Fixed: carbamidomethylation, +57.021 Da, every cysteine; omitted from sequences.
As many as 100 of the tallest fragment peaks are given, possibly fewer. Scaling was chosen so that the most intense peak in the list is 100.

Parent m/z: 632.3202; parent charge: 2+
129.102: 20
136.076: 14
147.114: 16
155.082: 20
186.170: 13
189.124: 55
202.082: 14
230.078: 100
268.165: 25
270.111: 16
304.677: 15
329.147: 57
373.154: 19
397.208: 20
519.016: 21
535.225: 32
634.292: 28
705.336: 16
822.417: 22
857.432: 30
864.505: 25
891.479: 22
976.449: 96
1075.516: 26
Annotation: 189.124 is y(2), 822.417 is y(8), 230.078 is b(2), 329.147 is b(3), 976.449 is b(9), 1075.516 is b(10), 202.082 is a(2), 535.225 is int(PHGNE), 634.292 is int(PHGNEV)
Best match: DNVIPHGNEVAV - 90%
Modifications: none; Molecular formula: C54H86N16O19; Theoretical neutral mass: 1262.6255 Da; Precursor mass error: +0.3 ppm; Explained intensity: 60%; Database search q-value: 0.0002; Species: Trichoplusia ni; Measured neutral mass: 1262.626 Da

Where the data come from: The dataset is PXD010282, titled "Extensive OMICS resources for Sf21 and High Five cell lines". Organisms in this study: Spodoptera frugiperda and Trichoplusia ni. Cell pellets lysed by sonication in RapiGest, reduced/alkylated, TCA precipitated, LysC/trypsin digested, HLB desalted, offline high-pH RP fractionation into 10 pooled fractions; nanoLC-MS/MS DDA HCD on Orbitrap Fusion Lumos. Experimental condition: strain: High Five; material: cells; extract: tryptic peptides, high pH reversed-phase prefractionated; method: MaxQuant Andromeda peak list, HCD FTMS. The digest was prepared with trypsin. The software merged each recognised isotope cluster into one peak at charge 1.